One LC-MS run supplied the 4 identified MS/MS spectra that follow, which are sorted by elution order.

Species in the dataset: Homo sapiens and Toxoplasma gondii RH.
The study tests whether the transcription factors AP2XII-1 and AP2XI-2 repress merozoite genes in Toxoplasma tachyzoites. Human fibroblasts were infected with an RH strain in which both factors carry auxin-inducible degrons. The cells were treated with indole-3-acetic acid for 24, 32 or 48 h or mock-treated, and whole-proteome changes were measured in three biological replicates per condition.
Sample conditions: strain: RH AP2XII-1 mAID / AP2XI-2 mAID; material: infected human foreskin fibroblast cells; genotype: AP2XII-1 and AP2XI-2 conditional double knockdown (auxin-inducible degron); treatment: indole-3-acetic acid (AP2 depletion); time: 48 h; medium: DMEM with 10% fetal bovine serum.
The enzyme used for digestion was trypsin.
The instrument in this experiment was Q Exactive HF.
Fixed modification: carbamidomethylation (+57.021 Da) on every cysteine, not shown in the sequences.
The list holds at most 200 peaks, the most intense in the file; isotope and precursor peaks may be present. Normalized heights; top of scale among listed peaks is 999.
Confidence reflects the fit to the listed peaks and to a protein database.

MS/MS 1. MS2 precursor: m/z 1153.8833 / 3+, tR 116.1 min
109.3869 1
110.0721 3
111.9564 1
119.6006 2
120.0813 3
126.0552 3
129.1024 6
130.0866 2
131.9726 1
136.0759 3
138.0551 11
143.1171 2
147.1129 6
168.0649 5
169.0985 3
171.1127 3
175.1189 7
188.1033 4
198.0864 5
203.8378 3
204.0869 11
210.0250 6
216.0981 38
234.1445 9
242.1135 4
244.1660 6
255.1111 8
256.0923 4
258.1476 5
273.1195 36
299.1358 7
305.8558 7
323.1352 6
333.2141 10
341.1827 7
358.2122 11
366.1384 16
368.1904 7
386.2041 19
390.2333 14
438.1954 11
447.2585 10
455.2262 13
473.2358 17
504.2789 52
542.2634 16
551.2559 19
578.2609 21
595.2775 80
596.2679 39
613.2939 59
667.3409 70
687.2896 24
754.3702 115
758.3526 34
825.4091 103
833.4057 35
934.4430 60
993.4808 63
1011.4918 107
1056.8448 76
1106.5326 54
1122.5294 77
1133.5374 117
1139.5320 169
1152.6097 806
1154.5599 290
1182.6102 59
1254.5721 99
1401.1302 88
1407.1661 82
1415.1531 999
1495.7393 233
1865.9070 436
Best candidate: NTGLSSAPSSSSATSASTPASDLKDQWASYGGGVSK - strong, 90%
Interpreted peaks: y1-H2O at 129.1024, y1-NH3 at 130.0866, immonium Y at 136.0759, int GL-CO at 143.1171, y1 at 147.1129, int AP at 169.0985, int GL at 171.1127, a2 at 188.1033, b2-H2O at 198.0864, b2 at 216.0981, y2 at 234.1445, b3-H2O at 255.1111, b3-NH3 at 256.0923, b3 at 273.1195, y3 at 333.2141, b4-H2O at 368.1904, b4 at 386.2041, y4 at 390.2333, y5 at 447.2585, b5-H2O at 455.2262, b5 at 473.2358, y6 at 504.2789, b6-H2O at 542.2634, b7-H2O at 613.2939, y7 at 667.3409, y8 at 754.3702, y9 at 825.4091, y10-H2O at 993.4808, y10 at 1011.4918, y22(2+) at 1106.5326, y11-NH3 at 1122.5294, y12 at 1254.5721, y29(2+) at 1415.1531, y14 at 1495.7393, y18 at 1865.9070

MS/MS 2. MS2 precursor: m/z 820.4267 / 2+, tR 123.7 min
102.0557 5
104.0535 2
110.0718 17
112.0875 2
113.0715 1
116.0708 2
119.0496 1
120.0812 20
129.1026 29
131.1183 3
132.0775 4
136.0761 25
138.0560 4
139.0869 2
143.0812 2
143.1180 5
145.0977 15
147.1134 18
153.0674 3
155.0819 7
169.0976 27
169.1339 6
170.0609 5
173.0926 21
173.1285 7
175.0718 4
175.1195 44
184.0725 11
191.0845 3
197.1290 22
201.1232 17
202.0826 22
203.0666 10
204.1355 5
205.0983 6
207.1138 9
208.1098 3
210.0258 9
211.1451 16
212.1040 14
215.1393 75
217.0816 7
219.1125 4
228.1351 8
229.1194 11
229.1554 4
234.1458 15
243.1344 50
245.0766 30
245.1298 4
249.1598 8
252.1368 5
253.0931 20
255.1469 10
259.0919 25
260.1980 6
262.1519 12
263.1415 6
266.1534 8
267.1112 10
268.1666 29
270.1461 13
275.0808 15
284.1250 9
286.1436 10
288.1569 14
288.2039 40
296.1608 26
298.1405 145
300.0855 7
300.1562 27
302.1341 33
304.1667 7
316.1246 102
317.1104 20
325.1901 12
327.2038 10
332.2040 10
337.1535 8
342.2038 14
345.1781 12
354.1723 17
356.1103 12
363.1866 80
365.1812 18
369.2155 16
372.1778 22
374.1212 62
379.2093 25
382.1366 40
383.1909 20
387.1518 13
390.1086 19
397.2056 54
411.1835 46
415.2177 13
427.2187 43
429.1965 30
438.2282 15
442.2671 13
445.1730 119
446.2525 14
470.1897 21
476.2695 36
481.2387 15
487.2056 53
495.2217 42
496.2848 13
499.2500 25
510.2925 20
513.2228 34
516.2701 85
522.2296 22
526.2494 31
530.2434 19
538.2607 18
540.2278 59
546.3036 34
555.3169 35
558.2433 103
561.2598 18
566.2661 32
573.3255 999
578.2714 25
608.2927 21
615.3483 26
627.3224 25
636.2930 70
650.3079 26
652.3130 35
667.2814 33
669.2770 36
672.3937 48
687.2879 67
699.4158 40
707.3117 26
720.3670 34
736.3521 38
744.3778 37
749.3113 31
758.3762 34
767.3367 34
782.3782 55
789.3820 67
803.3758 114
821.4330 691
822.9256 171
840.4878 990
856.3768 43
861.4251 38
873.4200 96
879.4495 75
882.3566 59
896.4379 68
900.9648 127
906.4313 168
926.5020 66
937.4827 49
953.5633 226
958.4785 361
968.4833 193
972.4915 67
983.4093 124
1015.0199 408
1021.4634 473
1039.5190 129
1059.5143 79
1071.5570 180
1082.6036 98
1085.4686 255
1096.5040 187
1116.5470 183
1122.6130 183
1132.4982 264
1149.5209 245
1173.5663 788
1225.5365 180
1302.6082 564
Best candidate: ELADEELPAVPLSEK - very strong, 99%
Interpreted peaks: a1 at 102.0557, y1-H2O at 129.1026, y1 at 147.1134, a2 at 215.1393, b2 at 243.1344, int PAV at 268.1666, b3-H2O at 296.1608, int LAD at 300.1562, y3-H2O at 345.1781, int DEE-H2O at 356.1103, y3 at 363.1866, int EEL at 372.1778, int DEE at 374.1212, b4-H2O at 411.1835, int PLSE at 427.2187, b4 at 429.1965, y4 at 476.2695, int DEEL at 487.2056, a5 at 530.2434, b5-H2O at 540.2278, y5-H2O at 555.3169, b5 at 558.2433, y5 at 573.3255, b6-H2O at 669.2770, y6 at 672.3937, b6 at 687.2879, y8 at 840.4878, y9 at 953.5633, y10 at 1082.6036
Likely also present: TAEADLYPAEVEGGSVEEVHGFR, 3+, precursor 821.39. Ions: b2 at 173.0926, y1 at 175.1195, b3 at 302.1341, y3 at 379.2093, y4 at 516.2701, y6 at 744.3778, y7 at 873.4200, y8 at 972.4915, y10 at 1116.5470, y11 at 1173.5663, y12 at 1302.6082

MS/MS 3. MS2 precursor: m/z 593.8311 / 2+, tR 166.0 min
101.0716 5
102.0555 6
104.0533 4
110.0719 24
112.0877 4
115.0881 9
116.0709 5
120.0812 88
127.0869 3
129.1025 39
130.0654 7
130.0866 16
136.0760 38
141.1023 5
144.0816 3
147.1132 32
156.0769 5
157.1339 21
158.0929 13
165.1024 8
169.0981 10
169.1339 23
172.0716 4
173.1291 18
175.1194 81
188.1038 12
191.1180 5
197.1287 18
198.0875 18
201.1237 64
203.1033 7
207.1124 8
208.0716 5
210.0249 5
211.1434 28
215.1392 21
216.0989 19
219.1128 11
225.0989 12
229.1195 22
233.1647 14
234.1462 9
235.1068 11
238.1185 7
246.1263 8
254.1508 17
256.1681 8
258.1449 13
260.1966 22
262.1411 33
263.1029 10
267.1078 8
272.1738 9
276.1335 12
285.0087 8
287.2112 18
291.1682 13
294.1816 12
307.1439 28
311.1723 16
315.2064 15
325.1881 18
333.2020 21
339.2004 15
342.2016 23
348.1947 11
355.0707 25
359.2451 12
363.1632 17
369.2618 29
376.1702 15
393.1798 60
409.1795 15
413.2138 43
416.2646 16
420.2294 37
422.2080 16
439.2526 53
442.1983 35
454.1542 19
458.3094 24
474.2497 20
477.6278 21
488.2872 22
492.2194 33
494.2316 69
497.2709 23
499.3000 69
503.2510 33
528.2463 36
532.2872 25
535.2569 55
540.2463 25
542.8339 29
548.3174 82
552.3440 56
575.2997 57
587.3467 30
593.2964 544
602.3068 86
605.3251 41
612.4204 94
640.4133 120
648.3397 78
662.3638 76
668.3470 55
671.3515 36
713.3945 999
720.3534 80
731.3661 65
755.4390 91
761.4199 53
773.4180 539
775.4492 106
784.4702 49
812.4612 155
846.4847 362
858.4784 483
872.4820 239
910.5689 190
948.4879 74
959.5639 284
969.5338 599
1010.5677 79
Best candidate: NTLPLLDLCK - strong, 90%
Interpreted peaks: y1-H2O at 129.1025, y1-NH3 at 130.0866, y1 at 147.1132, a2 at 188.1038, b2-H2O at 198.0875, b2 at 216.0989, y2 at 307.1439, b3-H2O at 311.1723, y3 at 420.2294, y4 at 535.2569, y5 at 648.3397, y6 at 761.4199, y7 at 858.4784
Likely also present: RTGAIVDVPVGEELLGR, 3+, precursor 594.34. Ions: y1 at 175.1194, y4 at 458.3094, b5 at 499.3000, b7 at 713.3945, y7 at 773.4180, b8 at 812.4612, y8 at 872.4820, y9 at 969.5338

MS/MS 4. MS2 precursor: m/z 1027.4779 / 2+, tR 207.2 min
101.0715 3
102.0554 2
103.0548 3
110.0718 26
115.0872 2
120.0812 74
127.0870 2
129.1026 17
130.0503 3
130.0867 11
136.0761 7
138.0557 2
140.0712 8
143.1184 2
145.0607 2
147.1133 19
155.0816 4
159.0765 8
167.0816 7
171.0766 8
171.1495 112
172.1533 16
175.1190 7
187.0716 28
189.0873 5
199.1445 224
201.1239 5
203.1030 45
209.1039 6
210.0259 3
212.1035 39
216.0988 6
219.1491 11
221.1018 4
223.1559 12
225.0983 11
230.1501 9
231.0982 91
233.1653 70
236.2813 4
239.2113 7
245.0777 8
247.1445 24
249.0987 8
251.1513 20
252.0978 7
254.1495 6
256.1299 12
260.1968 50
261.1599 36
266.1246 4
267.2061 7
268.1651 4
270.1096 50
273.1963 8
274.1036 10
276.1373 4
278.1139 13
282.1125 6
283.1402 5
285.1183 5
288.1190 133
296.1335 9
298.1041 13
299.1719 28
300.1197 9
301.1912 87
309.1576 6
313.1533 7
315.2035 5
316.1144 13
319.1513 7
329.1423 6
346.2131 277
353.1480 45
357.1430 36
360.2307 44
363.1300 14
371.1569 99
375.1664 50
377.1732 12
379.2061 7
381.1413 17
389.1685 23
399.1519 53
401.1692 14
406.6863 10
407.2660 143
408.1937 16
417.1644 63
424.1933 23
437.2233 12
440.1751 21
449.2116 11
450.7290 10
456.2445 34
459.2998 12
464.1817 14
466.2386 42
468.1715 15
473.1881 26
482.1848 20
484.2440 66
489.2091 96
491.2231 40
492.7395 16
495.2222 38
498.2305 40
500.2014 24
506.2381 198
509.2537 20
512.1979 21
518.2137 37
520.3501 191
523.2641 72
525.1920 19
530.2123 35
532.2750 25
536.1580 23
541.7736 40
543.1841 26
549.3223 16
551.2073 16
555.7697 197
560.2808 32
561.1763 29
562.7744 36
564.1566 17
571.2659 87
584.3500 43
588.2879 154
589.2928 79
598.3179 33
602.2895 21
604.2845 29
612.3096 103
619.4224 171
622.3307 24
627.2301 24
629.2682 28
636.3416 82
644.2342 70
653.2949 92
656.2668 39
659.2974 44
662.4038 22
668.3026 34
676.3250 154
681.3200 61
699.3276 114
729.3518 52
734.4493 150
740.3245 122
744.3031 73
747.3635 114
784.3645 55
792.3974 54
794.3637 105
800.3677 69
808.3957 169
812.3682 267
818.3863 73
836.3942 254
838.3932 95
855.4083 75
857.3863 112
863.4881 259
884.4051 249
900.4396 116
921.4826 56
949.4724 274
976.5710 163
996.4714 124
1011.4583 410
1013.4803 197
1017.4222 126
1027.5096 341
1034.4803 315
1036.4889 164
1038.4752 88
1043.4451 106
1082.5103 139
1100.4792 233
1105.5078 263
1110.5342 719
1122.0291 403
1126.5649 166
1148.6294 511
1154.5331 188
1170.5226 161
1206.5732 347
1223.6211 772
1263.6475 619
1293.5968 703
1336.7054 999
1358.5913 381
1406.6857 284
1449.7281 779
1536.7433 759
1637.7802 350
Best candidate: TEGETSGEDGDIEDVLFLK - very strong, 99%
Interpreted peaks: immonium E at 102.0554, immonium F at 120.0812, y1-H2O at 129.1026, y1-NH3 at 130.0867, y1 at 147.1133, a2 at 203.1030, b2 at 231.0982, y2 at 260.1968, b3-H2O at 270.1096, int SGE at 274.1036, b3 at 288.1190, int EGE-H2O at 298.1041, int EGE at 316.1144, int VLF at 360.2307, a4 at 389.1685, b4-H2O at 399.1519, int DGDI at 401.1692, y3 at 407.2660, b4 at 417.1644, int DIED at 473.1881, b5-H2O at 500.2014, b5 at 518.2137, y4 at 520.3501, y5 at 619.4224, y6 at 734.4493, y7 at 863.4881, y8 at 976.5710, y10 at 1148.6294, y11 at 1263.6475, y13 at 1449.7281, y14 at 1536.7433, y15 at 1637.7802